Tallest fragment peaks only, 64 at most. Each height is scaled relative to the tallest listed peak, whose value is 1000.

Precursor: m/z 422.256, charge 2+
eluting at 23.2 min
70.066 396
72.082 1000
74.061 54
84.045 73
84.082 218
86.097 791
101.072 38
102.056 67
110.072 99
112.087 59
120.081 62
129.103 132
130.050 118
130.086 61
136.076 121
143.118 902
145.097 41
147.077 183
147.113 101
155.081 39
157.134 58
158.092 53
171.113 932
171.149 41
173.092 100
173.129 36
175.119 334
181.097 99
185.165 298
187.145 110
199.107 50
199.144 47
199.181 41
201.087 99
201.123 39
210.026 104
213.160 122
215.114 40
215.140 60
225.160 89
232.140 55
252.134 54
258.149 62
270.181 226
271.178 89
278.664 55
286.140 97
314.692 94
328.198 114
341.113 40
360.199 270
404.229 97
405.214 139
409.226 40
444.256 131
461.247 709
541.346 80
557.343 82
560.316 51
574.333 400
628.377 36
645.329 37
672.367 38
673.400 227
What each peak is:
y1 +R: 175.119
y2 +G: 232.140
y4 +GA: 360.199
y5 +T: 461.247
y6 +I: 574.333
y7 +V: 673.400
b2 +AV: 171.113
b3 +V: 270.181
y1-NH3: 158.092
y2-NH3: 215.114
y6-H2O^2: 278.664
y7-H2O^2: 328.198
a2: 143.118
internal VV-CO: 171.149
internal VI-CO: 185.165
internal IT-CO: 187.145
internal VV: 199.144
internal VI: 213.160
internal IT: 215.140
imm V: 72.082
imm T: 74.061
imm L/I: 86.097
imm R-NH3: 112.087
Leading candidate: AVVITGAGR
How sure: 0.65
Alternative assignments: AVVLTGAGR (prob. 0.35)
These differ only by I and L, which have the same mass.
Observed mass: 842.497 Da
Probable second peptide in the scan: VADLPATR, charge 2, m/z 421.74; its peaks: b3 286.140, y4 444.256, y5 557.343, y6 672.367

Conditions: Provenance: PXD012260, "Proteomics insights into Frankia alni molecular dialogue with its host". The sample comes from Frankia alni ACN14a. The sample: strain: ACN14a. Digestion of the proteins employed trypsin. Instrument = Q Exactive.